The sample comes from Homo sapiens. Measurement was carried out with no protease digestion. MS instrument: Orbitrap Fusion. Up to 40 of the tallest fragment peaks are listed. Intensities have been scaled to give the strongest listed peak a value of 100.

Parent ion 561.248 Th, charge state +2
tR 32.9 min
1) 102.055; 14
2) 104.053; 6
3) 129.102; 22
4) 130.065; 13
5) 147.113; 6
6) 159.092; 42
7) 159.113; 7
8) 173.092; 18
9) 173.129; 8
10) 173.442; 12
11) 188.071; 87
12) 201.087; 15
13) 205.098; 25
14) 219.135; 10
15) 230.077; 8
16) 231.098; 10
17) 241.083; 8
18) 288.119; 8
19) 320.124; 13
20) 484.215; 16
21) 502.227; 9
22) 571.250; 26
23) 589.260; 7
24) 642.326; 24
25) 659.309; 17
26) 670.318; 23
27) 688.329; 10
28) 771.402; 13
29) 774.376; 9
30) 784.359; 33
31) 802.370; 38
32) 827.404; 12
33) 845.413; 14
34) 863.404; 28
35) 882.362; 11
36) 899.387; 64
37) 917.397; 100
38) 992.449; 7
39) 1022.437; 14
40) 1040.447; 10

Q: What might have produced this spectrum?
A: EESRSVNDW
Conf.: very high

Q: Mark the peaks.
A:
102.055	a1
159.092	imm W
205.098	y1
230.077	internal ND
231.098	a2
241.083	b2-H2O
320.124	y2
484.215	b4-H2O
502.227	b4
571.250	b5-H2O
589.260	b5
670.318	b6-H2O
688.329	b6
774.376	a7
784.359	b7-H2O
802.370	b7
863.404	y7
899.387	b8-H2O
917.397	b8
992.449	y8

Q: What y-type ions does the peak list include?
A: y1, y2, y7 and y8.

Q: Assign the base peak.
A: It is b8 at m/z 917.397: the first 8 residues (EESRSVND), charge 1+.